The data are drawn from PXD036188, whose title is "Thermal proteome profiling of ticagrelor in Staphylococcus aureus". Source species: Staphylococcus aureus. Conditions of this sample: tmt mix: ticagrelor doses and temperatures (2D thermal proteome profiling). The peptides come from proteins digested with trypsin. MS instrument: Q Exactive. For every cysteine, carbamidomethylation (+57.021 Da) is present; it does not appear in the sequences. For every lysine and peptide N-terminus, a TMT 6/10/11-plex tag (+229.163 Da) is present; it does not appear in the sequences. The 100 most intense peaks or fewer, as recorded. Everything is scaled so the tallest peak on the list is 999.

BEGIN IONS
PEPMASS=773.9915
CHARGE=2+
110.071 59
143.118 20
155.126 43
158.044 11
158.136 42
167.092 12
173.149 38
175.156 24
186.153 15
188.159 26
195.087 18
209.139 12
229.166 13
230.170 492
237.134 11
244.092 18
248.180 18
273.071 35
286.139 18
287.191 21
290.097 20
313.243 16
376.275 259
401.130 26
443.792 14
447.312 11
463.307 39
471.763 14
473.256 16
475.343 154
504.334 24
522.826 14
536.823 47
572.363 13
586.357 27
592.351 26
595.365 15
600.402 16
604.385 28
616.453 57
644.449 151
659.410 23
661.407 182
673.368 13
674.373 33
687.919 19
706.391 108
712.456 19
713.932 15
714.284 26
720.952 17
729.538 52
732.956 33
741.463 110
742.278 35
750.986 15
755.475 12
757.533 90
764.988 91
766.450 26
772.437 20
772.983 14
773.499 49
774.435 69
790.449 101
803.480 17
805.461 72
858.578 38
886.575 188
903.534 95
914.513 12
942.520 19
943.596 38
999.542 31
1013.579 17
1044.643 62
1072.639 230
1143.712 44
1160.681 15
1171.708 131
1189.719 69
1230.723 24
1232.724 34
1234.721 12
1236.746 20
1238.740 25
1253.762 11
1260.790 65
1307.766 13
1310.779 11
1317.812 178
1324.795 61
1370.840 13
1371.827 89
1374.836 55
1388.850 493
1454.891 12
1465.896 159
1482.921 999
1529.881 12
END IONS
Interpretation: GKIEGEVK, probability 0.99
PTMs: only the fixed ones; Formula: C61[13C]12H126N13[15N]3O19; Calculated mass: 1545.9699 Da; Precursor mass error: -0.9 ppm; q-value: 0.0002; Order taken from the database: none
Matched peaks:
230.170  tag ion
286.139  int(GEV)
287.191  b1
376.275  y1
443.792  b4++
475.343  y2
536.823  b6++
586.357  b7++
604.385  y3
616.453  a2
644.449  b2
661.407  y4
729.538  a3
757.533  b3
764.988  p-H2O++
790.449  y5
858.578  a4
886.575  b4
903.534  y6
943.596  b5
1044.643  a6
1072.639  b6
1143.712  a7
1171.708  b7
1260.790  y7